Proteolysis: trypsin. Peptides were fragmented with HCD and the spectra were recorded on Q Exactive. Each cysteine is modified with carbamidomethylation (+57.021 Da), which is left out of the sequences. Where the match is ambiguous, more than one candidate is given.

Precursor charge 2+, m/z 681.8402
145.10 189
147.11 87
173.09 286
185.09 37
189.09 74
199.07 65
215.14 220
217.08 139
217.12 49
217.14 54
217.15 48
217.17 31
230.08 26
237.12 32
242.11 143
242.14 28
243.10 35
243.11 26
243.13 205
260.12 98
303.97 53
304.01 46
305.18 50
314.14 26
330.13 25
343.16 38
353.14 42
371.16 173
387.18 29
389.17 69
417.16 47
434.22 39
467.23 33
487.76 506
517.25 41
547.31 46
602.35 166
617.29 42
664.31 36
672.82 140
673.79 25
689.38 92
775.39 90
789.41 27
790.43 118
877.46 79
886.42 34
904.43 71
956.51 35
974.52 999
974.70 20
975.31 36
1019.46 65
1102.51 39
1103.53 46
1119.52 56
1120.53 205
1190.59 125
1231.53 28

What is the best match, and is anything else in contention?
TASEPSTSPSASLK
Confidence: 99%

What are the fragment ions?
- 147.11: y1
- 602.35: y6
- 689.38: y7
- 790.43: y8
- 877.46: y9
- 974.52: y10
- 487.76: y10²⁺
- 1190.59: y12
- 173.09: b2
- 260.12: b3
- 389.17: b4
- 956.51: y10-H2O
- 242.11: b3-H2O
- 371.16: b4-H2O
- 145.10: a2
- 185.09: internal PS
- 189.09: internal ST
- 199.07: internal SE-H2O
- 217.08: internal SE
- 314.14: internal SEP
- 343.16: internal SPSA

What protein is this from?
Integrator complex subunit 12 (INTS12, Q32LL5), residues 420 to 433.

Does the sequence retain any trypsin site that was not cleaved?
Missed sites: 0.

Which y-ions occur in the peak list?
y1, y6, y7, y8, y9, y10 and y12.